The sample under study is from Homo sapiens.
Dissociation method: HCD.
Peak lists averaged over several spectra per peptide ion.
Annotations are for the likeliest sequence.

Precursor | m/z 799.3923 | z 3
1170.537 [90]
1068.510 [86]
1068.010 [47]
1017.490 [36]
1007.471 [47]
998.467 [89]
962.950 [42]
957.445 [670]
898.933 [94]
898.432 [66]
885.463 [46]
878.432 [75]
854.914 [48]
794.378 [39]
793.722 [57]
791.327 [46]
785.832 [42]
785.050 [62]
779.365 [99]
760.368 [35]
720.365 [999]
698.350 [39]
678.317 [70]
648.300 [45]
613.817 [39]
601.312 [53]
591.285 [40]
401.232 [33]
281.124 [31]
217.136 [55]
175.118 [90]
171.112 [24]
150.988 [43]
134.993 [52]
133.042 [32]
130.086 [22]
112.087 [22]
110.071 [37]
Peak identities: 175.118 = y1 +R; 591.285 = y7; 678.317 = y8 +S; 779.365 = y9 +T; 878.432 = y10 +V; 1007.471 = y11 +E; 1170.537 = y12 +Y; 720.365 = y14++ +LR; 854.914 = y17++ +GPD; 898.432 = y18++ +S; 962.950 = y19++ +E; 998.467 = y20++ +A; 401.232 = b3 +MIR; 601.312 = b5 +AE; 957.445 = b9; 613.817 = b11++ +LR; 1017.490 = b20++; 1068.010 = b21++ +T; 217.136 = a2; 793.722 = p-NH3+++; 112.087 = Imm-R-NH3; 898.933 = y18++ iso1; 1068.510 = b21++ iso1
Interpretation: MIRAESGPDLRYEVTSGGGGTSR
ID confidence: confident, 99%
Modifications: none | Elemental formula: C98H162N32O36S | Monoisotopic mass: 2395.1550 Da | Intensity explained: 83% | Cleavages seen: 14 of 22 | Protein's organism: Homo sapiens | Order not shown by the fragments: M1-R3, G7-D9, L10-R11